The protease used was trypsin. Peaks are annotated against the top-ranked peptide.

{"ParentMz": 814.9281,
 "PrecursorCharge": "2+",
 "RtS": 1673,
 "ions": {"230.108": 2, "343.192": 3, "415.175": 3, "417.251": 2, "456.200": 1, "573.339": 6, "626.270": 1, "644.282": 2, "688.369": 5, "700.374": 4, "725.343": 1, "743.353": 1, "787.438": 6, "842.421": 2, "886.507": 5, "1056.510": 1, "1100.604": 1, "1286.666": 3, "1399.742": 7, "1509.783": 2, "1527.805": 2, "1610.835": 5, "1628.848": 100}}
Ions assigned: y3 = 417.251, y5 = 573.339, y6 = 688.369, y7 = 787.438, y8 = 886.507, y10 = 1100.604, y12 = 1286.666, y13 = 1399.742, y13²⁺ = 700.374, y14 = 1527.805, b2 = 230.108, b3 = 343.192, b6 = 644.282, b7 = 743.353, b8 = 842.421, b10 = 1056.510, y14-H2O = 1509.783, b6-H2O = 626.270, b7-H2O = 725.343, precursor = 1628.848
What it could be:
1. TQLGEDVVVDGVNKR 99%
Mods: none; Elemental formula: C68H117N21O25; Monoisotopic mass: 1627.8529 Da; Precursor mass error: -6.9 ppm; Explained intensity: 95%; Backbone bonds with an ion: 10 of 14; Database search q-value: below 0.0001